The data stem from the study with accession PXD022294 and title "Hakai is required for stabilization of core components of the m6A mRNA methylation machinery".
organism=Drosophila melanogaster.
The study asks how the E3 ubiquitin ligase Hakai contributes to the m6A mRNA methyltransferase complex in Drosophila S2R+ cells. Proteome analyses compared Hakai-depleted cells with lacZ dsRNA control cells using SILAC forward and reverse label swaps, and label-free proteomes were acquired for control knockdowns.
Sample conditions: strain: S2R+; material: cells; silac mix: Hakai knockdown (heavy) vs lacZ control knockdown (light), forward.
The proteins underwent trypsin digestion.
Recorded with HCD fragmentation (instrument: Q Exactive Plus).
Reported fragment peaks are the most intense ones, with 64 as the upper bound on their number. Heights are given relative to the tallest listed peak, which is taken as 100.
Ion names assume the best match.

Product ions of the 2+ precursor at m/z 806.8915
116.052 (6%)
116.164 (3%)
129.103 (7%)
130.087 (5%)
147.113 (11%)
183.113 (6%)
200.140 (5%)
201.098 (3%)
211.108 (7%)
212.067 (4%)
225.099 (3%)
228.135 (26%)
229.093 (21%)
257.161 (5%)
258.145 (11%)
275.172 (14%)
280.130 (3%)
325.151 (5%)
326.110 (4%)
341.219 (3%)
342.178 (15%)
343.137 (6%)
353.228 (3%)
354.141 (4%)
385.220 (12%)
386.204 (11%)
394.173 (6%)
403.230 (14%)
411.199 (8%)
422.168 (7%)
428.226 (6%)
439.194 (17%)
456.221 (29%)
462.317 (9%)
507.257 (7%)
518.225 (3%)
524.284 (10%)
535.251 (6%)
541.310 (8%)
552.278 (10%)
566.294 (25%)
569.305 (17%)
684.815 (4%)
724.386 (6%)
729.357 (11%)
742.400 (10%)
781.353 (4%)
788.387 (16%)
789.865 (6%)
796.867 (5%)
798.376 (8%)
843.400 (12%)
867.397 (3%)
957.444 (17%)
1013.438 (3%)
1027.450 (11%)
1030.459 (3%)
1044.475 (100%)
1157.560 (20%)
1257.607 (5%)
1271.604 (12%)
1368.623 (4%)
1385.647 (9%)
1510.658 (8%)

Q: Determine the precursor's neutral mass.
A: That works out to 1611.768 Da: (m/z − 1.00728) × 2.

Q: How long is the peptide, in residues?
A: It has 13 residues.

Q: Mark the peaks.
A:
| m/z | ion |
|---|---|
| 147.11 | y_1 +K |
| 275.17 | y_2 +Q |
| 403.23 | y_3 +Q |
| 566.29 | y_4 +Y |
| 729.36 | y_5 +Y |
| 843.40 | y_6 +N |
| 957.44 | y_7 +N |
| 1044.48 | y_8 +S |
| 1157.56 | y_9 +I |
| 1271.60 | y_10 +N |
| 1385.65 | y_11 +N |
| 228.14 | b_2 +LN |
| 342.18 | b_3 +N |
| 456.22 | b_4 +N |
| 569.31 | b_5 +I |
| 129.10 | y_1-H2O |
| 130.09 | y_1-NH3 |
| 257.16 | y_2-H2O |
| 258.15 | y_2-NH3 |
| 385.22 | y_3-H2O |
| 386.20 | y_3-NH3 |
| 1027.45 | y_8-NH3 |
| 1368.62 | y_11-NH3 |
| 684.82 | y_11-NH3²⁺ |
| 211.11 | b_2-NH3 |
| 325.15 | b_3-NH3 |
| 439.19 | b_4-NH3 |
| 552.28 | b_5-NH3 |
| 867.40 | b_8-NH3 |
| 1030.46 | b_9-NH3 |
| 200.14 | a_2 |
| 428.23 | a_4 |
| 541.31 | a_5 |
| 798.38 | p-NH3²⁺ |
| 201.10 | internal NN-CO |
| 229.09 | internal NN |
| 343.14 | internal NNN |

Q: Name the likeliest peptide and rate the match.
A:
  LNNNISNNYYQQK	99%

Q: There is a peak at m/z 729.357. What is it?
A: Assignment for m/z 729.357: y_5, i.e. the last 5 residues (YYQQK), charge 1+.

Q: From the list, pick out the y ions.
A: y1, y2, y3, y4, y5, y6, y7, y8, y9, y10 and y11.

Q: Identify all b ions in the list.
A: b2, b3, b4 and b5.

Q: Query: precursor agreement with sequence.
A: Theoretical m/z 806.8893; mass error +2.7 ppm.